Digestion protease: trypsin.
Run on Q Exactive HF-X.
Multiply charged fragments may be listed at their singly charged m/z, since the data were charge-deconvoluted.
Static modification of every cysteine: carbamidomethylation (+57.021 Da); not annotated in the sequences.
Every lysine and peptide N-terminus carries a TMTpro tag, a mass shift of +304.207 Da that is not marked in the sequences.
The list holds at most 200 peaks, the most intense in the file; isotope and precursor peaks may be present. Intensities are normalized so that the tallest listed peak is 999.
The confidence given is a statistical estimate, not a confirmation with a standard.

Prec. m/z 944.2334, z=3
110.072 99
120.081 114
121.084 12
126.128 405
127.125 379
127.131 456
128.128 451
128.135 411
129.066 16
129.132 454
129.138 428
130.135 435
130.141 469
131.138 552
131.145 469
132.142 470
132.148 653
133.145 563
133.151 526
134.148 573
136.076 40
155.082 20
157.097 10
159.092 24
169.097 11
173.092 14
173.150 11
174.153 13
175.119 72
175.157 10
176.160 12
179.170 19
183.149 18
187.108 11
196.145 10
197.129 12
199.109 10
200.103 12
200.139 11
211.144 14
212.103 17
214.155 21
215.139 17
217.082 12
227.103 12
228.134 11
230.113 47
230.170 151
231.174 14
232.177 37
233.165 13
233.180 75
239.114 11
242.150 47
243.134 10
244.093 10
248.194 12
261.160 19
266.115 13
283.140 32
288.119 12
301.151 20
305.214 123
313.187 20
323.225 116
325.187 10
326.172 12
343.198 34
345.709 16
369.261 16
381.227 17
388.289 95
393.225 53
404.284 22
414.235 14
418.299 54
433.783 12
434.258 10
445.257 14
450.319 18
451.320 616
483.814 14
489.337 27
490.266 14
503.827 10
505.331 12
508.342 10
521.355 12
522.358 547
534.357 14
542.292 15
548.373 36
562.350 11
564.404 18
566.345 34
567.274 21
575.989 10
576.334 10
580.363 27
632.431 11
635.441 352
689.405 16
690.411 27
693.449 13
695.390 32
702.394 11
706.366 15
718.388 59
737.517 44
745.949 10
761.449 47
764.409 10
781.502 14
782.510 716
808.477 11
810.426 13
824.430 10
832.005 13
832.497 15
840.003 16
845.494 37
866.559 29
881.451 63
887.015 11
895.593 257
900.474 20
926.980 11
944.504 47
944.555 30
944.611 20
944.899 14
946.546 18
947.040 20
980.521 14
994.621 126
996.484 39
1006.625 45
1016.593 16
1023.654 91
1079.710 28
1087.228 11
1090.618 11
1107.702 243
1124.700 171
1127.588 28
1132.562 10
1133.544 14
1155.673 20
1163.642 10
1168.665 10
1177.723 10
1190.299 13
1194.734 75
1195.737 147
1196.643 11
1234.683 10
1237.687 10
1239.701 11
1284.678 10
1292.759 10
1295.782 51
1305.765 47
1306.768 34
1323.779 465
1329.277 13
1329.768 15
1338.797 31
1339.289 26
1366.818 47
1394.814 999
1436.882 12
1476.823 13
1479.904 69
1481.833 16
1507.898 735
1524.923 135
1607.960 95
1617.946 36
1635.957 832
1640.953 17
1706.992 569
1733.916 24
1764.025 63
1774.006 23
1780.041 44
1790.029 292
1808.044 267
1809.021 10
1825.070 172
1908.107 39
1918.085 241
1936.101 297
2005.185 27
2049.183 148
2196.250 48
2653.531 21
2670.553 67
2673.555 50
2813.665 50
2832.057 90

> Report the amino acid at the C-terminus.
Lysine (K).

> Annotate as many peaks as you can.
y1 = 451.320, y2 = 522.358, y3 = 635.441, y4 = 782.510, y5 = 895.593, y6 = 1023.654, y7 = 1124.700, y8 = 1195.737, y10 = 1436.882, b1 = 737.517, b1 2+ = 369.261, b2 = 866.559, b2 2+ = 433.783, b3 = 994.621, b4 = 1107.702, b5 = 1194.734, b6 = 1323.779, b7 = 1394.814, b8 = 1507.898, b9 = 1635.957, b10 = 1706.992, b11 = 1808.044, b12 = 1936.101, b13 = 2049.183, b14 = 2196.250, y2-NH3 = 505.331, y6-NH3 = 1006.625, b6-H2O = 1305.765, b9-H2O = 1617.946, b10-NH3 2+ = 845.494, b11-H2O = 1790.029, b12-H2O = 1918.085, a4 = 1079.710, a6 = 1295.782, a7 = 1366.818, a8 = 1479.904, a9 = 1607.960, a11 = 1780.041, a12 = 1908.107, internal AT-H2O = 155.082, internal AT = 173.092, internal QA = 200.103, internal TQ-H2O = 212.103, internal QI-CO = 214.155, internal SE = 217.082, internal TQ = 230.113, internal IF-CO = 233.165, internal QI = 242.150, internal IF = 261.160, internal QAT-H2O = 283.140, internal SEA = 288.119, internal QAT = 301.151, internal ALQ = 313.187, internal TQI-H2O = 325.187, internal TQI = 343.198, internal LQAT = 414.235, internal TQIF = 490.266, imm(F) = 120.081, cleaved tag = 305.214, reporter ion = 126.128, reporter ion = 127.125, reporter ion = 127.131, reporter ion = 128.128, reporter ion = 128.135, reporter ion = 129.132, reporter ion = 129.138, reporter ion = 130.135, reporter ion = 130.141, reporter ion = 131.138, reporter ion = 131.145, reporter ion = 132.142, reporter ion = 132.148, reporter ion = 133.145, reporter ion = 133.151, reporter ion = 134.148, imm(F) isotope = 121.084, b6-H2O isotope = 1306.768, b11 isotope = 1809.021

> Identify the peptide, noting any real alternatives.
- KEQISEALQATQIFLAK: 99%

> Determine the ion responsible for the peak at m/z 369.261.
Peak at m/z 369.261, assigned b1 2+: the first residue (K), charge 2+.

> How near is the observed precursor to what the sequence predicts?
The deviation from the calculated m/z of 944.2335 is -0.1 ppm.

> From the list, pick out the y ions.
y1, y2, y3, y4, y5, y6, y7, y8 and y10.

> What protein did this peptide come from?
Dystonin (DST, A0A9F5N2J8), residues 1657 to 1673.